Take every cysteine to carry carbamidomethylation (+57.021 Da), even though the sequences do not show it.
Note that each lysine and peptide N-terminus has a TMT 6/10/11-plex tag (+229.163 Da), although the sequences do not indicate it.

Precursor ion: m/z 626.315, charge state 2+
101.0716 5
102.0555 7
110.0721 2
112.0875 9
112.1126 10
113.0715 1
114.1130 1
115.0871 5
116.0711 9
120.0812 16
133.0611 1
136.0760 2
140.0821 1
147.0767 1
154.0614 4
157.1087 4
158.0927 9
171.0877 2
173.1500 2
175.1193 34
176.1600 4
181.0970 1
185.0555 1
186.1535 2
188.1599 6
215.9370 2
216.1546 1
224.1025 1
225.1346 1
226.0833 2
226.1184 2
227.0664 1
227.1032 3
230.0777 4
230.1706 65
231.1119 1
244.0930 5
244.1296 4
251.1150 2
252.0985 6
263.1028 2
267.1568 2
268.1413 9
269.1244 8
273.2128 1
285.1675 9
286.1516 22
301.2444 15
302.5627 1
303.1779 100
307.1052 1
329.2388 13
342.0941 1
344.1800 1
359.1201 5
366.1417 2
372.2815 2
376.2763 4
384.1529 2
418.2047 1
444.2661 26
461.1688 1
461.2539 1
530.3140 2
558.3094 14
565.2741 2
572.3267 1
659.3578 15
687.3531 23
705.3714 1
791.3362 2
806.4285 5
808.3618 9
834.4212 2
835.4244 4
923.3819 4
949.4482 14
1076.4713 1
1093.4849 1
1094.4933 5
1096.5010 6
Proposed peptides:
1. VDNEFDQR	secure, 99%
Chemical formula: C50[13C]4H83N14[15N]O19
Monoisotopic mass: 1250.6094 Da
Matched intensity: 77%
Bond coverage: 7 of 7
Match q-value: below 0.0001
Protein's organism: Mus musculus
Matched peaks:
ion	m/z
imm Q	101.0716
imm E	102.0555
imm R-NH3	112.0875
imm F	120.0812
y(1)-H2O	157.1087
y(1)-NH3	158.0927
y(1)	175.1193
int. NE-H2O	226.0833
int. DN	230.0777
tag ion	230.1706
int. NE	244.0930
int. FD	263.1028
y(2)-H2O	285.1675
y(2)-NH3	286.1516
a(1)	301.2444
y(2)	303.1779
b(1)	329.2388
int. DNE	359.1201
y(3)	418.2047
b(2)	444.2661
a(3)	530.3140
b(3)	558.3094
y(4)	565.2741
a(4)	659.3578
b(4)	687.3531
y(6)-NH3	791.3362
a(5)	806.4285
y(6)	808.3618
b(5)	834.4212
y(7)	923.3819
b(6)	949.4482

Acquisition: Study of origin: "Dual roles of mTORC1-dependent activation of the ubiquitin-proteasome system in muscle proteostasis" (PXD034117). Species sampled: Mus musculus. Sample conditions: material: skeletal muscle. The proteins had been digested by trypsin. Acquired on Q Exactive HF.